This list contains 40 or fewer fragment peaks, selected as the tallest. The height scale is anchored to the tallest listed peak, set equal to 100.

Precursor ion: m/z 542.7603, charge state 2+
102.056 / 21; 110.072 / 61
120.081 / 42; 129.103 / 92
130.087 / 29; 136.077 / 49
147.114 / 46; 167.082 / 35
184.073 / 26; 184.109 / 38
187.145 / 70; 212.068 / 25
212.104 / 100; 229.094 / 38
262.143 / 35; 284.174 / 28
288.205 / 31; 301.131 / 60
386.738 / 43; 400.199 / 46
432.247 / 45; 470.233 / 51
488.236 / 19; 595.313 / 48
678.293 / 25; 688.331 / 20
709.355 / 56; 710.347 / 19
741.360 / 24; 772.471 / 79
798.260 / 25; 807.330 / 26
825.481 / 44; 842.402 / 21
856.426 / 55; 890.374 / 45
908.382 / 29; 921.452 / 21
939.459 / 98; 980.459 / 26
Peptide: NNFNYGLDK
Reliability: 0.99
Other possibilities: none close
Modifications: none; Molecular formula: C48H69N13O16; Precursor error: +6.9 ppm; Explained intensity: 33%; Bond coverage: 6 of 8; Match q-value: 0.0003; Protein: Quinone-modifying oxidoreductase subunit QmoA (SAMN02745219_03059, A0A1M6L541)
Annotation: 147.114 y1, 262.143 y2, 432.247 y4, 595.313 y5, 709.355 y6, 856.426 y7, 229.094 b2, 129.103 y1-H2O, 130.087 y1-NH3, 212.068 b2-NH3, 120.081 imm. F, 136.077 imm. Y
Likely also present: YHVYDETIPNPTDENVHK [z=4] - 284.174 y2, 301.131 b2, 400.199 b3, 678.293 b5, 741.360 y6, 842.402 y7, 908.382 b7, 939.459 y8

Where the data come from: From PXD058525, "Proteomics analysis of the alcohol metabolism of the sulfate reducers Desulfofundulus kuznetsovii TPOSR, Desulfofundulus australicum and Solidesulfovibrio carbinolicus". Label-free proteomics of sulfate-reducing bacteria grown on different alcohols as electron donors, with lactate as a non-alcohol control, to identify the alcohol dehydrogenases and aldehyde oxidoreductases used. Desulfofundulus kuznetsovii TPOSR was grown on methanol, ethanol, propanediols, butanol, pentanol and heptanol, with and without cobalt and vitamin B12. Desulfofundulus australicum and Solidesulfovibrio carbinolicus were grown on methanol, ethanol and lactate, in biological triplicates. Proteins were digested with trypsin. Instrument: Orbitrap Exploris 480, HCD.